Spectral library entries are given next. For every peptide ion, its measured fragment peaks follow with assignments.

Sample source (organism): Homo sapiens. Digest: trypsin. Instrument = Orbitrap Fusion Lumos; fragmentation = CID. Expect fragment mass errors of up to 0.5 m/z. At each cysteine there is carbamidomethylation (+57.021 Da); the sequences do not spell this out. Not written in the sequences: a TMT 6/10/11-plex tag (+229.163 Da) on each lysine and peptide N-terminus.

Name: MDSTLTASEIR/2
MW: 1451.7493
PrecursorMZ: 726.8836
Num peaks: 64
230.22 9
271.18 5 y_2-NH3
288.27 51 y_2
333.23 6 a_1
361.23 10 b_1
404.31 3
430.69 10
439.73 4
466.31 7
475.29 3
476.28 75 b_2
487.31 4 y_4-NH3
500.91 4
504.32 5 y_4
509.76 3
563.32 8 b_3
574.32 3
575.36 7 y_5
636.31 3 a_4
646.34 4 b_4-H2O
664.37 15 b_4
676.45 12 y_6
690.96 6
694.93 13
696.00 5
702.85 3
704.00 3
704.93 37
705.93 8
708.98 7
710.04 3
711.96 7
717.96 45 parent-H2O^2
749.45 4 a_5
759.40 4 b_5-H2O
777.47 27 b_5
789.53 11 y_7
834.50 4
860.52 9 b_6-H2O
878.54 16 b_6
890.53 9 y_8
905.48 3
931.55 10 b_7-H2O
949.55 19 b_7
959.53 4 y_9-H2O
977.62 100 y_9
978.64 5 y_9 13C
1018.52 8 b_8-H2O
1036.57 15 b_8
1074.61 3 y_10-H2O
1092.61 33 y_10
1137.58 7 a_9
1147.60 33 b_9-H2O
1165.62 87 b_9
1166.82 3 b_9 13C
1223.67 14
1277.62 3
1278.66 19 b_10
1279.54 3 b_10 13C
1294.64 24
1295.63 29
1296.64 15
1297.63 19
1298.64 19
Confidence in the match: 99%